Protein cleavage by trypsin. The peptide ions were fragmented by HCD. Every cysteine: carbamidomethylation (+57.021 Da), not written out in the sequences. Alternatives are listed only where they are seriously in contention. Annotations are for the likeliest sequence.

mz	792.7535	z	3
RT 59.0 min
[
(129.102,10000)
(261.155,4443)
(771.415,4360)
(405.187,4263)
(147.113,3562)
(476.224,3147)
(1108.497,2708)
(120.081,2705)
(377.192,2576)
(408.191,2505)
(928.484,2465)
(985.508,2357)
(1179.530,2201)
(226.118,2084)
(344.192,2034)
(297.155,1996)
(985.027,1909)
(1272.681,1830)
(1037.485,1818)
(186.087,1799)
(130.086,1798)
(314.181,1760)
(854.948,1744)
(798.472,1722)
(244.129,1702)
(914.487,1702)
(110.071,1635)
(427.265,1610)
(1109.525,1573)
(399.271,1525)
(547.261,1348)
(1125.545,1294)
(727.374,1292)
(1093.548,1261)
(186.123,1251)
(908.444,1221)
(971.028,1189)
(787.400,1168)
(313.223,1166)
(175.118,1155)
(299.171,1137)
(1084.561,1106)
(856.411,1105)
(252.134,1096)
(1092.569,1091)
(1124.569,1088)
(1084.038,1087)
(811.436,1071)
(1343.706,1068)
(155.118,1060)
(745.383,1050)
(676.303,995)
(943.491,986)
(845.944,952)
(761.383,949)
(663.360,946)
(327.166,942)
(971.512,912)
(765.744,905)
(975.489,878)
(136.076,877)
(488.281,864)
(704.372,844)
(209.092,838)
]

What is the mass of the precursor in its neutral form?
2375.239 Da. Working: subtract the proton mass 1.00728 from the m/z, then multiply by 3.

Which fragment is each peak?
147.113 is y_1 +K; 261.155 is y_2 +N; 408.191 is y_3 +M[+15.9949]; 704.372 is y_12++; 975.489 is y_17++; 1124.569 is y_20++ +GQL; 186.123 is b_2 +KG; 314.181 is b_3 +Q; 427.265 is b_4 +L; 727.374 is b_7 +NAD; 856.411 is b_8 +E; 663.360 is b_12++; 811.436 is b_15++ +PAQ; 854.948 is b_16++ +S; 928.484 is b_17++ +F; 985.027 is b_18++ +L; 129.102 is y_1-H2O; 130.086 is y_1-NH3; 244.129 is y_2-NH3; 344.192 is y_3-CH4SO; 943.491 is y_17-CH4SO++; 1092.569 is y_20-CH4SO++; 297.155 is b_3-NH3; 845.944 is b_16-H2O++; 399.271 is a_4; 771.415 is precursor-CH4SO+++; 299.171 is internal-GQL; 120.081 is F immonium

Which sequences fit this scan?
KGQLNADEISLRPAQSFLM[+15.9949]NK
How sure: 99%

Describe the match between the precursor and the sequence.
Error +5.0 ppm vs. calculated m/z 792.7495.